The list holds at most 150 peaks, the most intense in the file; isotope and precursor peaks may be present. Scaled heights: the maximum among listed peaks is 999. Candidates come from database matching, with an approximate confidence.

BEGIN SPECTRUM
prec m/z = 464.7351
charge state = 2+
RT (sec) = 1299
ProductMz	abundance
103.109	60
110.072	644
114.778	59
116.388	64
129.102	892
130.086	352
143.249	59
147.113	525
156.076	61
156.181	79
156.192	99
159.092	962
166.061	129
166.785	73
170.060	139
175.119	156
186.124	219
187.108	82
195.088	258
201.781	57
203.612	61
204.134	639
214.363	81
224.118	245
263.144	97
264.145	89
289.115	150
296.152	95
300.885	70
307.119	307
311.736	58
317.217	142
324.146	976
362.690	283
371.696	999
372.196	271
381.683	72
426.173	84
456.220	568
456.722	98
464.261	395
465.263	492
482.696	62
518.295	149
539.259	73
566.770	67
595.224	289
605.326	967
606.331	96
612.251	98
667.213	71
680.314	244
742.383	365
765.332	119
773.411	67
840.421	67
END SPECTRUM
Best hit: WHSSNLGK [99%]
Mods: none
Elemental formula: C41H61N13O12
Precursor error: -0.7 ppm
Backbone bonds with an ion: 6 of 7
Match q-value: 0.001
Taxon: Homo sapiens
Precursor neutral mass: 927.456 Da
Order not shown by the fragments: S4-N5
What each peak is:
m/z 110.07: imm H
m/z 129.10: y1-18
m/z 130.09: y1-17
m/z 147.11: y1
m/z 159.09: imm W
m/z 186.12: y2-18
m/z 187.11: y2-17
m/z 204.13: y2
m/z 289.12: internal SSN
m/z 296.15: a2
m/z 317.22: y3
m/z 324.15: b2
m/z 362.69: y7-18(2+)
m/z 371.70: y7(2+)
m/z 372.20: y7(2+) isotope
m/z 426.17: internal HSSN
m/z 456.22: parent-17(2+)
m/z 456.72: parent-17(2+) isotope
m/z 518.30: y5
m/z 595.22: b5-17
m/z 605.33: y6
m/z 606.33: y6 isotope
m/z 612.25: b5
m/z 742.38: y7
m/z 765.33: b7-17

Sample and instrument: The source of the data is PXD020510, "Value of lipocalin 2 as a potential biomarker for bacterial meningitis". Species of origin: Homo sapiens. Experimental condition: material: cerebrospinal fluid. Peptides were produced with trypsin as the protease. Measured on Q Exactive HF.